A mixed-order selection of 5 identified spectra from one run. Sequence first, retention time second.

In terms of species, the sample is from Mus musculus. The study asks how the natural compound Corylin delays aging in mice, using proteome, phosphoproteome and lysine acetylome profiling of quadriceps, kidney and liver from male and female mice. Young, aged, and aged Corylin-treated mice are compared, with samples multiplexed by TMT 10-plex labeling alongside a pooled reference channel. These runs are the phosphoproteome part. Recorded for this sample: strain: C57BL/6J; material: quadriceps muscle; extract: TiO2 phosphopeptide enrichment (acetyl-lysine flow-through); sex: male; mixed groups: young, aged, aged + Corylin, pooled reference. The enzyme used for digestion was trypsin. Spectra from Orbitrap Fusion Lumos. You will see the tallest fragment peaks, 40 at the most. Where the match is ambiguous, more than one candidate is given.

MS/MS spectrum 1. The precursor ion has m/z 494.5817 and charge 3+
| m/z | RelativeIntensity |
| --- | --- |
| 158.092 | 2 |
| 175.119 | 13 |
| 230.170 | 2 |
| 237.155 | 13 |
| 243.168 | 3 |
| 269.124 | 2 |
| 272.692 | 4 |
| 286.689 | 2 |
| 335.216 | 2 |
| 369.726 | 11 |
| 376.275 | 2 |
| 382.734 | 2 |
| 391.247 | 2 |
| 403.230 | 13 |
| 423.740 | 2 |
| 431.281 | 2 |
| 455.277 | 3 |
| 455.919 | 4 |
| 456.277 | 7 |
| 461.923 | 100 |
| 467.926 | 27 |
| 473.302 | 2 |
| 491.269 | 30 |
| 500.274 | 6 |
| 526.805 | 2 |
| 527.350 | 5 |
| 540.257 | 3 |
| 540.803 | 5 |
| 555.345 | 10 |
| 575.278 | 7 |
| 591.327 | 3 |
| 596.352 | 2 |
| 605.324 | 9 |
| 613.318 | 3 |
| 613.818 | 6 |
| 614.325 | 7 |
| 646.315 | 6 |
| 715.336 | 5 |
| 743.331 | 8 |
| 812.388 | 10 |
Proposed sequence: [TMT6plex]-SRVPS[Phospho]AGDVER 99%
What each peak is: 461.92 prec-H3PO4 3+, 491.27 b8-H3PO4 2+, 403.23 y3, 237.16 b2 2+, 175.12 y1, 369.73 b5-H3PO4 2+, 555.35 b3-NH3, 812.39 y8-H3PO4, 605.32 b10-H3PO4 2+, 456.28 b2-NH3, 575.28 y5, 646.32 y6, 540.80 b9-H3PO4 2+, 715.34 y7-H3PO4, 540.26 b8 2+, 158.09 y1-NH3, 230.17 whole tag, 286.69 b3 2+, 335.22 b4 2+, 473.30 b2
Eluted at 26.1 min

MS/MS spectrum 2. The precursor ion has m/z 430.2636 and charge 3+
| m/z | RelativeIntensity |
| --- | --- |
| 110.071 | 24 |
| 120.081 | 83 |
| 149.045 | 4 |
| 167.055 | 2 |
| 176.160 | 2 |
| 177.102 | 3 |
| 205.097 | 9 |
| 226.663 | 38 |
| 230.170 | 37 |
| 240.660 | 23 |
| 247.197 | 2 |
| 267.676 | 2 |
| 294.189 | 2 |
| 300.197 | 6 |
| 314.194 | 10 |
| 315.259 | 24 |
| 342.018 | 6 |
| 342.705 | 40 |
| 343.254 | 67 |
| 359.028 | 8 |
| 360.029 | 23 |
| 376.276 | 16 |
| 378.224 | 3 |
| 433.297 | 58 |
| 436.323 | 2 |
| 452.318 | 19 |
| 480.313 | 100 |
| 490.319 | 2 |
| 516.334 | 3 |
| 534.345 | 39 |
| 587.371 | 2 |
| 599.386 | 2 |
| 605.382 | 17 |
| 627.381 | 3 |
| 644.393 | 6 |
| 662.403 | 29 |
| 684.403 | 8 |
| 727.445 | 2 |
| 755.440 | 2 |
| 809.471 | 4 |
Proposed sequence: [TMT6plex]-IHFGATGK[TMT6plex] 99%
What each peak is: 480.31 b2, 120.08 imm. F, 343.25 b1, 433.30 y2, 342.71 b4 2+, 534.35 y3, 230.17 whole tag, 662.40 y5, 315.26 a1, 110.07 imm. H, 240.66 b2 2+, 452.32 a2, 605.38 y4, 376.28 y1, 314.19 b3 2+, 205.10 internal-FG, 684.40 b4, 644.39 y5-H2O, 809.47 y6, 627.38 b3, 378.22 b5 2+, 516.33 y3-H2O, 177.10 internal-FG-CO, 587.37 y4-H2O, 599.39 a3, 727.45 a5, 294.19 y4-H2O 2+, 755.44 b5, 267.68 y3 2+
Eluted at 39.6 min

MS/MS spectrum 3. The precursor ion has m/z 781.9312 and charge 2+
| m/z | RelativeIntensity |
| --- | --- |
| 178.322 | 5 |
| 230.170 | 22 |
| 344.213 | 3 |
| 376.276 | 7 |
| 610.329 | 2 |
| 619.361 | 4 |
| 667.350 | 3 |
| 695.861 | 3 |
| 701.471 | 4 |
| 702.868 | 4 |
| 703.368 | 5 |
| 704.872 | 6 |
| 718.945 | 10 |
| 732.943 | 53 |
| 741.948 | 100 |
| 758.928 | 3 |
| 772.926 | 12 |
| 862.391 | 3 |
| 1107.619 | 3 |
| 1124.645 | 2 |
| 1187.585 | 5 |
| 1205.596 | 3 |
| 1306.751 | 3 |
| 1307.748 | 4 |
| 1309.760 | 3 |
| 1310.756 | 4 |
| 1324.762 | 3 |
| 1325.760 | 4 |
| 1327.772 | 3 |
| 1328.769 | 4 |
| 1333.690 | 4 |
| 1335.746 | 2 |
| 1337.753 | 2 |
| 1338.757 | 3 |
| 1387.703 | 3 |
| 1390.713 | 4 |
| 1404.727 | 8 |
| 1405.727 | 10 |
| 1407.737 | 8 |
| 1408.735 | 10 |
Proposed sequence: [TMT6plex]-NK[TMT6plex]Y[Phospho]GGEK[TMT6plex] 99%
What each peak is: 732.94 prec-H3PO4 2+, 230.17 whole tag, 772.93 prec-H2O 2+, 376.28 y1, 1187.59 b6, 701.47 b2, 619.36 y4, 862.39 y5, 344.21 b1, 610.33 y6 2+
Eluted at 19.1 min

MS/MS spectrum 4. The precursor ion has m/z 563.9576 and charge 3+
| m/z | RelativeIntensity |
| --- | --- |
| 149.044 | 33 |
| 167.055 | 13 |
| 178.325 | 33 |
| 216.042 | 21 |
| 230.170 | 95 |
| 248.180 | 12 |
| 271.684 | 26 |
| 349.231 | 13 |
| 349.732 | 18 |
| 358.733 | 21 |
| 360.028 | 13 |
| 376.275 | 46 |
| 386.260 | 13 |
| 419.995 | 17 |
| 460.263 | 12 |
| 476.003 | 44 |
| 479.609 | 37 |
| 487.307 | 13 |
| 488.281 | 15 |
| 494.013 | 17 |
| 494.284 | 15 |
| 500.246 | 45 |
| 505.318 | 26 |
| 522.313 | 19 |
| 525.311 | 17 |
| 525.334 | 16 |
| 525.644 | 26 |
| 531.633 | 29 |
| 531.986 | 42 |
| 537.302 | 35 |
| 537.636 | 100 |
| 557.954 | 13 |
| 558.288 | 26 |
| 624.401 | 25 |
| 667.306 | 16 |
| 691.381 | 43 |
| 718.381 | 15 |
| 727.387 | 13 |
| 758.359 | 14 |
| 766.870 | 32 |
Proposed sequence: [TMT6plex]-GVRVY[Phospho]DGEEK[TMT6plex] 99%
What each peak is: 230.17 whole tag, 376.28 y1, 500.25 b6 2+, 691.38 y4, 505.32 y2, 558.29 prec-NH3 3+, 271.68 b3 2+, 624.40 b4-NH3, 216.04 imm. Y(ph), 525.33 b3-NH3, 557.95 prec-H2O 3+, 487.31 y2-H2O, 386.26 b2
Eluted at 29.2 min

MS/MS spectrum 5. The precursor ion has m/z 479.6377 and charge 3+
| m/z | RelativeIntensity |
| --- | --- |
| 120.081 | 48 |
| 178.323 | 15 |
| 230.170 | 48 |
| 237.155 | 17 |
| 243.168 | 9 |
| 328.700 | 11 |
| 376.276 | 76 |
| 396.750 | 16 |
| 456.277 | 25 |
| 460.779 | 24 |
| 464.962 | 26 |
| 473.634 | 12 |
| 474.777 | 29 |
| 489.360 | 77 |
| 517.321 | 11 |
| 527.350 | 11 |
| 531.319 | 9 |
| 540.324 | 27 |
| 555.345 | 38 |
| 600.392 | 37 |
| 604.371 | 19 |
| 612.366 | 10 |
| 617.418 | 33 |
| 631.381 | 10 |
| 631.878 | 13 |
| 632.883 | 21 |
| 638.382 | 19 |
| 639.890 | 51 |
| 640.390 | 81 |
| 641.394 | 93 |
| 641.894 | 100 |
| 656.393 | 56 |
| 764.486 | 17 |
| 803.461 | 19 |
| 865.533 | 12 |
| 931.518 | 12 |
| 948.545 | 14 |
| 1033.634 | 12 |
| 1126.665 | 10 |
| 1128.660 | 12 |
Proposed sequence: [TMT6plex]-SRVTFQLK[TMT6plex] 99%
What each peak is: 489.36 y2, 376.28 y1, 656.39 b4-NH3, 120.08 imm. F, 230.17 whole tag, 555.35 b3-NH3, 600.39 y3-NH3, 617.42 y3, 474.78 b6 2+, 456.28 b2-NH3, 803.46 b5-NH3, 237.16 b2 2+, 764.49 y4, 948.55 b6, 865.53 y5, 931.52 b6-NH3, 473.63 prec-H2O 3+, 328.70 b4-NH3 2+, 531.32 b7 2+
Eluted at 45.8 min